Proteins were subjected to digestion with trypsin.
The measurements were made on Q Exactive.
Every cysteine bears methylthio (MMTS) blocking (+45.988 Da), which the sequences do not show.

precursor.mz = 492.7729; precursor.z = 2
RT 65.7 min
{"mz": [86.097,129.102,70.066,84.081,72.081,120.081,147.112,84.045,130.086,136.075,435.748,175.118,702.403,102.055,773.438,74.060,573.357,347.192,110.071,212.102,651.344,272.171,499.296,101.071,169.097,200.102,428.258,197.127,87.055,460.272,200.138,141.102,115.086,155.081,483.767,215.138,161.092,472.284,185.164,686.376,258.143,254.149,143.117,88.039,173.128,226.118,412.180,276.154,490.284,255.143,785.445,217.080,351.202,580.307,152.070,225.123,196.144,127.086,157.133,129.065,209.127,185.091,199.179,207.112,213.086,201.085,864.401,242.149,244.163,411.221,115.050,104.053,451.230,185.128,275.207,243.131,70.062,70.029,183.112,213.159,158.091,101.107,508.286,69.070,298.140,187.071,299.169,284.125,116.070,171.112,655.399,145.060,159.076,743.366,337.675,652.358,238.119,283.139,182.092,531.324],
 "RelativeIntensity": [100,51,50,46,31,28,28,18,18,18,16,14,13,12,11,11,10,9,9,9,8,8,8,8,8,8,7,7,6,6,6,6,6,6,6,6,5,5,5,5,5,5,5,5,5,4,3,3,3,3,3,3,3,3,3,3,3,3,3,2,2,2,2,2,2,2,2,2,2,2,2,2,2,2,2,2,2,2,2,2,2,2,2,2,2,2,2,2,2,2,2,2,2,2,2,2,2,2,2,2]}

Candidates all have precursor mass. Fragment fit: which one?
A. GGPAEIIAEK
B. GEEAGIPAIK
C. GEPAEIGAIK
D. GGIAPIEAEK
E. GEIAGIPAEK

GGPAEIIAEK, option A. Count the b and y ions that match: 12 for A, 2 for B, 3 for C, 7 for D and 4 for E.

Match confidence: 99%
Fragment ions: 86.097 -> immonium L/I, 129.102 -> y1-H2O, 70.066 -> immonium P, 84.081 -> immonium K-NH3, 147.112 -> y1, 84.045 -> immonium E-H2O, 130.086 -> y1-NH3, 435.748 -> y8(2+), 702.403 -> y6, 102.055 -> immonium E, 773.438 -> y7, 573.357 -> y5, 347.192 -> y3, 212.102 -> b3, 87.055 -> a2, 460.272 -> y4, 483.767 -> prec-H2O(2+), 258.143 -> y2-H2O, 226.118 -> internal GPA, 412.180 -> b5, 276.154 -> y2, 255.143 -> a4, 411.221 -> internal PAEI, 115.050 -> b2, 101.107 -> immonium K, 298.140 -> internal PAE, 283.139 -> b4